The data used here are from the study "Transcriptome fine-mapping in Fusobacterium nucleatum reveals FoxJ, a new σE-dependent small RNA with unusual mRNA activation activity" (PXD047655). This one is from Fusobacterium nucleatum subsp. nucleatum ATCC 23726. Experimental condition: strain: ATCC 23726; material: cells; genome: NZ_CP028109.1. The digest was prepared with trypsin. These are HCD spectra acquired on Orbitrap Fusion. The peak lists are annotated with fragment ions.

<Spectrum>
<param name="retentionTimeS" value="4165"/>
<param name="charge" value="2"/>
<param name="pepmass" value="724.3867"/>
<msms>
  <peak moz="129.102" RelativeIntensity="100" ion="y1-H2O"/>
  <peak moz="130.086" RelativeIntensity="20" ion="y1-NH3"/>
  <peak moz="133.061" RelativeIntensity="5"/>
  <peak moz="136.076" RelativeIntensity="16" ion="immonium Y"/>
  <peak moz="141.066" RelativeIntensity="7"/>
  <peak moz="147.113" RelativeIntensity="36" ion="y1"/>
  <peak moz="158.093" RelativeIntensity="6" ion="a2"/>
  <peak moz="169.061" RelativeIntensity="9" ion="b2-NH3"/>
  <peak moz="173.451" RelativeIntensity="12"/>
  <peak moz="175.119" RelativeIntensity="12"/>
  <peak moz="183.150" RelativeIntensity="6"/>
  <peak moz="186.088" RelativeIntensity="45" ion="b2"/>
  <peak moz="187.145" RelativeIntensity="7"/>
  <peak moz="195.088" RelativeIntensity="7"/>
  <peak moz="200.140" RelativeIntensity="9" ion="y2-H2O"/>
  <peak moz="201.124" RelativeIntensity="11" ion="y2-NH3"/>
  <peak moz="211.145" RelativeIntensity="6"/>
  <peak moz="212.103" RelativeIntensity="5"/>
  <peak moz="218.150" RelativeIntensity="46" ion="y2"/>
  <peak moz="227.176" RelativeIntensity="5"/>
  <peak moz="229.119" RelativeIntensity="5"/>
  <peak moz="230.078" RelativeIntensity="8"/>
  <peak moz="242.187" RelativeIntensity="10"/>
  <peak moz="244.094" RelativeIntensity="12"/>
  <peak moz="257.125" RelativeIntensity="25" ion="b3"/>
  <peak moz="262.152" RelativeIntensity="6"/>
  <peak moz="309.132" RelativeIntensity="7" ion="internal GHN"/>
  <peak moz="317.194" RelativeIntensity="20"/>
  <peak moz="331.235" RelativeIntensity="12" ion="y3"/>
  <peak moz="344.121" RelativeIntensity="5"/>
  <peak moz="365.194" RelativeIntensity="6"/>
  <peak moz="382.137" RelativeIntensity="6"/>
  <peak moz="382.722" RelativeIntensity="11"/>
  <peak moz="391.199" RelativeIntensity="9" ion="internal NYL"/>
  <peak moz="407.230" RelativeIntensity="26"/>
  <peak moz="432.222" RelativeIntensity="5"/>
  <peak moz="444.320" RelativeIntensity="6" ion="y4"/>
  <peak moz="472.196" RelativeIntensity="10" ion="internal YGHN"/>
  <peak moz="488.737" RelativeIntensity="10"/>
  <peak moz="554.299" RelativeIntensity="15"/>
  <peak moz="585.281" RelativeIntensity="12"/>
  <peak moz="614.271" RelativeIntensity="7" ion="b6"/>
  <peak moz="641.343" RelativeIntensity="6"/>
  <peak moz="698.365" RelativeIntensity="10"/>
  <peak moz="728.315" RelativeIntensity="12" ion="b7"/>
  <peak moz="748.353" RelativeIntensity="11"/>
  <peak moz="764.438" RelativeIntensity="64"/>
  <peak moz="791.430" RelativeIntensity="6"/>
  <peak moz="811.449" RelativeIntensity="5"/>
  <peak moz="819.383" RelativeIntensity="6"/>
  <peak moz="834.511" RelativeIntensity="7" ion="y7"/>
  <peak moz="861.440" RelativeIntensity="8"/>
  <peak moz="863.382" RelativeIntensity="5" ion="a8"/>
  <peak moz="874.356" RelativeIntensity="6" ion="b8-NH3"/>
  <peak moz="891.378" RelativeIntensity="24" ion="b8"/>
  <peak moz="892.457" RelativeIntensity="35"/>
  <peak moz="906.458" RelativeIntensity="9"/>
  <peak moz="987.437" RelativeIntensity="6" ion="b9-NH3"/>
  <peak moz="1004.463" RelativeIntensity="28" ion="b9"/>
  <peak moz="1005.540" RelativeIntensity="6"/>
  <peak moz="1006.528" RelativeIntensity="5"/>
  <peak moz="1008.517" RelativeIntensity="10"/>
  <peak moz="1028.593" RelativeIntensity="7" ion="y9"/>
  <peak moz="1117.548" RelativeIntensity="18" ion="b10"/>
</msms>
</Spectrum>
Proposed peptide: ANAYGHNYLLIAK
Estimated probability: 99%
Could also be: n/a
Modified residues: none; Calculated monoisotopic mass: 1446.7619 Da; Explained intensity: 54%; Cleavages seen: 10 of 12; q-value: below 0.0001; Protein match: Putative alanine racemase (HMPREF0397_1525, D5RE90); Protein positions: 35-47; Neutral mass: 1446.759 Da